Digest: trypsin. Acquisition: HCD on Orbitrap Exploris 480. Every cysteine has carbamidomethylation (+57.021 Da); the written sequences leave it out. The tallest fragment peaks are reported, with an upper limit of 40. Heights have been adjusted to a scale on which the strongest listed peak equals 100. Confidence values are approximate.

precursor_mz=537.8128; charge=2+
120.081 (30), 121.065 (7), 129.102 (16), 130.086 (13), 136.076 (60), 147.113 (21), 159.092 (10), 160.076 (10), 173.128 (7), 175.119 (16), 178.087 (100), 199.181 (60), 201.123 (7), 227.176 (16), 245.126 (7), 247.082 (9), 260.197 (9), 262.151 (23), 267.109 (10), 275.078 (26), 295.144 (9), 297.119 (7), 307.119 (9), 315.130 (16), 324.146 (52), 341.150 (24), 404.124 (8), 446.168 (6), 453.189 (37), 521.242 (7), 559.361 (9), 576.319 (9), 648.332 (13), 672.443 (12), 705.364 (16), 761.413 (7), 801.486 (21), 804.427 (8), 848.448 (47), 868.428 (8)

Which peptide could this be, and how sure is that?
IISLTIGDSR
Probability: 0.99

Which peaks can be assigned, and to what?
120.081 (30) [n/a], 121.065 (7) [n/a], 129.102 (16) [n/a], 130.086 (13) [n/a], 136.076 (60) [n/a], 147.113 (21) [n/a], 159.092 (10) [n/a], 160.076 (10) [n/a], 173.128 (7) [n/a], 175.119 (16) [y1], 178.087 (100) [n/a], 199.181 (60) [a2], 201.123 (7) [n/a], 227.176 (16) [b2], 245.126 (7) [y2-NH3], 247.082 (9) [n/a], 260.197 (9) [n/a], 262.151 (23) [y2], 267.109 (10) [n/a], 275.078 (26) [n/a], 295.144 (9) [n/a], 297.119 (7) [n/a], 307.119 (9) [n/a], 315.130 (16) [n/a], 324.146 (52) [n/a], 341.150 (24) [n/a], 404.124 (8) [n/a], 446.168 (6) [n/a], 453.189 (37) [n/a], 521.242 (7) [n/a], 559.361 (9) [n/a], 576.319 (9) [n/a], 648.332 (13) [y6], 672.443 (12) [n/a], 705.364 (16) [n/a], 761.413 (7) [y7], 801.486 (21) [n/a], 804.427 (8) [n/a], 848.448 (47) [y8], 868.428 (8) [n/a]